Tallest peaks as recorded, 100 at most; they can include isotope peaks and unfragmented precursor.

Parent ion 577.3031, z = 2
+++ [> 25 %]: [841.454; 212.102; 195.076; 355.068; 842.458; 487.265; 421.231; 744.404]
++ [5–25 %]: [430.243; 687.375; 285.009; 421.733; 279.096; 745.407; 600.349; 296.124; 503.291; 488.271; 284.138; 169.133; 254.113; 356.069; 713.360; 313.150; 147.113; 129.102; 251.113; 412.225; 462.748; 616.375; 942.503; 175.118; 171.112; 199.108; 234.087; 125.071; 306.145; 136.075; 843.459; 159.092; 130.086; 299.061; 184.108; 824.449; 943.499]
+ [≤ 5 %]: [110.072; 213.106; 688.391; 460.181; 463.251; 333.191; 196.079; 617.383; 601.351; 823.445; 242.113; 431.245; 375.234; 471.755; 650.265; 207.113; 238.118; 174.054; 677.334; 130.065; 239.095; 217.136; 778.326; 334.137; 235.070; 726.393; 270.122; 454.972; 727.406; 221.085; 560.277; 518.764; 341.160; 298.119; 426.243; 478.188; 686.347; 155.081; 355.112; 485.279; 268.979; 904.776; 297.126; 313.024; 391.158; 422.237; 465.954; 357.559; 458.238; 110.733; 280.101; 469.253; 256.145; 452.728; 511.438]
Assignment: NPTPGSLGPWK, confident
Mods: none; Chemical formula: C53H80N14O15; Calculated mass: 1152.5928 Da; Precursor mass error: -1.0 ppm; Explained intensity: 68%; From protein: Beta-crystallin A3 (CRYBA1, P05813); Residues the ladder does not order: N1-P2
Labelled peaks:
y1-H2O	129.102
y1-NH3	130.086
y1	147.113
int(PG)	155.081
immonium W	159.092
int(LG)	171.112
a2	184.108
b2-NH3	195.076
b2-NH3 M+1	196.079
int(PT)	199.108
b2	212.102
b2 M+1	213.106
int(PGS)	242.113
int(PW-CO)	256.145
int(PW)	284.138
b3-NH3	296.124
b3-NH3 M+1	297.126
b3	313.150
y2	333.191
int(GPW)	341.160
y8-H2O^2	412.225
y8^2	421.231
y8^2 M+1	421.733
y8^2 M+2	422.237
y3	430.243
y3 M+1	431.245
y9-H2O^2	462.748
y9-H2O^2 M+1	463.251
y4-H2O	469.253
y9^2	471.755
y4	487.265
y4 M+1	488.271
y5	600.349
y5 M+1	601.351
y6	687.375
y7-H2O	726.393
y7	744.404
y7 M+1	745.407
y8-H2O	823.445
y8	841.454
y8 M+1	842.458
y8 M+2	843.459
y9	942.503
y9 M+1	943.499

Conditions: The sample was obtained from Homo sapiens. The technique used to fragment the peptides was HCD.